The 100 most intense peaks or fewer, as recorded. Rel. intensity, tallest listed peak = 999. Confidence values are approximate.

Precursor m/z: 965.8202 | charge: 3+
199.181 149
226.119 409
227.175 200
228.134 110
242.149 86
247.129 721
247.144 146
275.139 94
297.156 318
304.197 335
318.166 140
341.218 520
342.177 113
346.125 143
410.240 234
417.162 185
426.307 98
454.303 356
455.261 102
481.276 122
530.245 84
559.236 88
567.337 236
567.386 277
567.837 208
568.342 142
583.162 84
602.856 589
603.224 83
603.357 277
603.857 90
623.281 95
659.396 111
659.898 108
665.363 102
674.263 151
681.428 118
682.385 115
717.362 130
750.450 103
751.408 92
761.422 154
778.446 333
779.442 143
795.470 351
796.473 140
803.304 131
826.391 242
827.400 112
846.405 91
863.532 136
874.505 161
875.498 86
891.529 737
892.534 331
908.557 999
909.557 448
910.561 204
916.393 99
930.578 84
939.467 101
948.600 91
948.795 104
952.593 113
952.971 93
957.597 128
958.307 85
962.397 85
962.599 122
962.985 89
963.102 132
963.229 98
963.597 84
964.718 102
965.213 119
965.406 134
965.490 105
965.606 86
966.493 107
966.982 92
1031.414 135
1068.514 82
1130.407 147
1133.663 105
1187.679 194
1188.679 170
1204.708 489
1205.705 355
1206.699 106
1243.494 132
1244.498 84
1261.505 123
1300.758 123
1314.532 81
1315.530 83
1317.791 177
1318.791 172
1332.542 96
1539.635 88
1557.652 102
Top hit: ILNLLNNLPQAIATEDLEDDDSGLALD [very high]
PTMs: none
Calculated mass: 2894.4397 Da
Protein match: Ribosome-binding factor A (rbfA, Q55625)
Position in protein: 107-133
Precursor neutral mass: 2894.439 Da
Order taken from the database: P9-Q10, A13-L24, L26-D27
Labelled peaks:
247.129 → y2
318.166 → y3
227.175 → b2
341.218 → b3
454.303 → b4
567.386 → b5
681.428 → b6
795.470 → b7
908.557 → b8
1133.663 → b10
1204.708 → b11
1317.791 → b12
1031.414 → y10-H2O
778.446 → b7-NH3
891.529 → b8-NH3
1187.679 → b11-NH3
1300.758 → b12-NH3
199.181 → a2
426.307 → a4
226.119 → internal PQ
228.134 → internal LN
242.149 → internal GLA
297.156 → internal PQA
342.177 → internal LNN
346.125 → internal TED
410.240 → internal LPQA
417.162 → internal ATED
455.261 → internal NLLN
481.276 → internal PQAIA
796.473 → b7 iso1
892.534 → b8-NH3 iso1
909.557 → b8 iso1
910.561 → b8 iso2
1188.679 → b11-NH3 iso1
1205.705 → b11 iso1
1206.699 → b11 iso2
1318.791 → b12 iso1

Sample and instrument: Sample species: Synechocystis sp. PCC 6803 substr. GT-I. Sample details: strain: PCC 6803 substrain GT-I; material: cells; medium: BG-11; setting: turbidostat photobioreactor, artificial day-night light regime, 7% CO2. Cleaved with trypsin. Run on Q Exactive HF, fragmented with HCD.